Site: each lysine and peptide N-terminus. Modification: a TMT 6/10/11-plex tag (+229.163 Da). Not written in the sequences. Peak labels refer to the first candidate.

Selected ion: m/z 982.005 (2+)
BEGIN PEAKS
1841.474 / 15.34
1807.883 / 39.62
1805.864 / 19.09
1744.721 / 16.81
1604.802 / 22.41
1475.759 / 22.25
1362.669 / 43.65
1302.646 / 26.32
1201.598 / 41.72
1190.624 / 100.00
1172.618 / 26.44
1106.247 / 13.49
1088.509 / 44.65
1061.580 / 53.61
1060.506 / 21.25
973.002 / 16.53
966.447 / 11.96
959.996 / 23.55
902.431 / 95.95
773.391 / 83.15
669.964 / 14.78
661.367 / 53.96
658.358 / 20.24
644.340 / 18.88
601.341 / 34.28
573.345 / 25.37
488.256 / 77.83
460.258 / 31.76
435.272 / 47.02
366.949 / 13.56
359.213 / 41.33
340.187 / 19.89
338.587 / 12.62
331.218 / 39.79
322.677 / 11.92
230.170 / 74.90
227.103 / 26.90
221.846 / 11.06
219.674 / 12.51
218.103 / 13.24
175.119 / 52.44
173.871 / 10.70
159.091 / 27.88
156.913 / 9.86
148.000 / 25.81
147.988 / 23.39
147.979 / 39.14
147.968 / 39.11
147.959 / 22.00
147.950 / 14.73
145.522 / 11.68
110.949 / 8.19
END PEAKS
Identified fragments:
y1 175.12
y3 435.27
y5 661.37
y8 1061.58
y9 1190.62
y11 1362.67
y12 1475.76
y13 1604.80
b1 359.21
b2 488.26
b3 601.34
b4 658.36
b5 773.39
b6 902.43
b7 1088.51
b8 1201.60
b9 1302.65
y5-NH3 644.34
y9-H2O 1172.62
a1 331.22
a2 460.26
a3 573.35
p-H2O++ 973.00
int PE 227.10
int PEL 340.19
Imm-W 159.09
cleaved tag 230.17
Match: EELGDEWLTPELFR
P(correct): 99%
PTMs: only the fixed ones
Molecular formula: C87[13C]4H136N19[15N]O28
Calculated mass: 1961.9937 Da
Intensity explained: 72%
Cleavages seen: 11 of 13
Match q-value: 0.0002
Protein match: Deoxyribose-phosphate aldolase (DERA, A0A8C0TH29)
Position in protein: 594-607
Observed mass: 1961.995 Da
Order not shown by the fragments: P10-E11, L12-F13

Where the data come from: This one is from Canis lupus familiaris. Experimental condition: strain: MDCK-II. Digestion was done with trypsin. Data acquired on Orbitrap Fusion Lumos.